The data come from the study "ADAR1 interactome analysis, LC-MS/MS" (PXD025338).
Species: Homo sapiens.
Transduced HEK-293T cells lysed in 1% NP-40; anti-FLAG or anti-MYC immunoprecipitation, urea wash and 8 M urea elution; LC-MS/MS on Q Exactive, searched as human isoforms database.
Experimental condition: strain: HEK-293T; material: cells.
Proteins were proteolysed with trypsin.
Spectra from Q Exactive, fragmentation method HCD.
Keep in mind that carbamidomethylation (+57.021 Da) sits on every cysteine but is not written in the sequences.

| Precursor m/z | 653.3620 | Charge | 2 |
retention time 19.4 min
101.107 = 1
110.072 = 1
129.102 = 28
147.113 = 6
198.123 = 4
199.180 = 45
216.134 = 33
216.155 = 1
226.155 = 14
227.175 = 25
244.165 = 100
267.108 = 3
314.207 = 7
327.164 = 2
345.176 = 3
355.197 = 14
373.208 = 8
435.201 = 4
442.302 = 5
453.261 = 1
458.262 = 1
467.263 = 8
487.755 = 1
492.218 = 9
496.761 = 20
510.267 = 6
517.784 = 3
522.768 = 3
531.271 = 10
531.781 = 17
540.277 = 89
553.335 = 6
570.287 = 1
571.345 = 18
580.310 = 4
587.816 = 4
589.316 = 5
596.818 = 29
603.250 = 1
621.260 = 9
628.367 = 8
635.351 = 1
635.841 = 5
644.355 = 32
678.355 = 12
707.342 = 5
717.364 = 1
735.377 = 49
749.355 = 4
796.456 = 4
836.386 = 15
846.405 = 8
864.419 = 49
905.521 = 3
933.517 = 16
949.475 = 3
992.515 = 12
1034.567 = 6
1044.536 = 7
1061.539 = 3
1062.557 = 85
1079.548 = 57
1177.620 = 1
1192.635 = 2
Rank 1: LLSKEGPAHEPK
P(correct): 0.99
PTMs: none
Formula: C58H96N16O18
Precursor mass error: +0.5 ppm
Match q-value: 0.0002
Source protein: Double-stranded RNA-specific adenosine deaminase (ADAR, P55265)
Order taken from the database: P7-A8
Annotated peaks: 147.113: y(1), 244.165: y(2), 373.208: y(3), 510.267: y(4), 678.355: y(6), 735.377: y(7), 864.419: y(8), 992.515: y(9), 496.761: y(9)(2+), 1079.548: y(10), 540.277: y(10)(2+), 1192.635: y(11), 596.818: y(11)(2+), 227.175: b(2), 314.207: b(3), 442.302: b(4), 571.345: b(5), 628.367: b(6), 796.456: b(8), 933.517: b(9), 467.263: b(9)(2+), 1062.557: b(10), 531.781: b(10)(2+), 580.310: b(11)(2+), 129.102: y(1)-18, 226.155: y(2)-18, 355.197: y(3)-18, 717.364: y(7)-18, 846.405: y(8)-18, 487.755: y(9)-18(2+), 1061.539: y(10)-18, 531.271: y(10)-18(2+), 587.816: y(11)-18(2+), 553.335: b(5)-18, 199.180: a(2), 905.521: a(9), 1034.567: a(10), 644.355: parent-18(2+), 198.123: internal-SK-18, 216.134: internal-SK, 267.108: internal-HE, 327.164: internal-SKE-18, 345.176: internal-SKE, 435.201: internal-PAHE, 458.262: internal-LSKE, 101.107: K immonium, 110.072: H immonium